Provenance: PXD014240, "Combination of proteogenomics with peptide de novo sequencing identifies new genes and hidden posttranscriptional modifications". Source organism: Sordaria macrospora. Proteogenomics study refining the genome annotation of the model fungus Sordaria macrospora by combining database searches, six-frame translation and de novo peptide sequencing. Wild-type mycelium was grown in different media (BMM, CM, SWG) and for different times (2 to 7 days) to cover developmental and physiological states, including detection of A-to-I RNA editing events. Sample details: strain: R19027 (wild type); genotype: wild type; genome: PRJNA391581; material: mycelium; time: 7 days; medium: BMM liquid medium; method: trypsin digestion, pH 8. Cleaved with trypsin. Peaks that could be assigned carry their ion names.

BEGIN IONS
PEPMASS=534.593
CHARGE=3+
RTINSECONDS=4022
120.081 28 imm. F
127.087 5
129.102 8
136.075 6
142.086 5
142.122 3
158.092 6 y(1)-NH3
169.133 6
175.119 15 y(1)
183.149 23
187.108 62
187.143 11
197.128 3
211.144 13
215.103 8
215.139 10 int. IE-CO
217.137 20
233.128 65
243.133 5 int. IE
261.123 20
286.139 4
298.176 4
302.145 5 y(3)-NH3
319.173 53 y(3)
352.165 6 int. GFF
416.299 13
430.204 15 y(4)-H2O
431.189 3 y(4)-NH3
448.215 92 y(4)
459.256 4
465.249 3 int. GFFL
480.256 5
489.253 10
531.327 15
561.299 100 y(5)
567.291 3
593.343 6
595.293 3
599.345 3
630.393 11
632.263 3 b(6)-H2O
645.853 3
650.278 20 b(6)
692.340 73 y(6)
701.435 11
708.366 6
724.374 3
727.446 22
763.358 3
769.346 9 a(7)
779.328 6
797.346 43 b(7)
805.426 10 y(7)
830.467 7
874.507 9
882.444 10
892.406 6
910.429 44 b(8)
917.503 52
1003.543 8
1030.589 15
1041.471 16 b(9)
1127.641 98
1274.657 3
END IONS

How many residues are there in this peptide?
Number of residues: 14.

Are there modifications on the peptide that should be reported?
No.

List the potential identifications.
DSDKGFFLMIEGSR
Confidence: 99%
Probable co-eluting peptide: DVPYPLSEAVDKLR [z=3] - b(2) 215.103, y(3) 416.299, y(4) 531.327, y(5) 630.393, y(6) 701.435, y(8) 917.503, y(9) 1030.589, y(10) 1127.641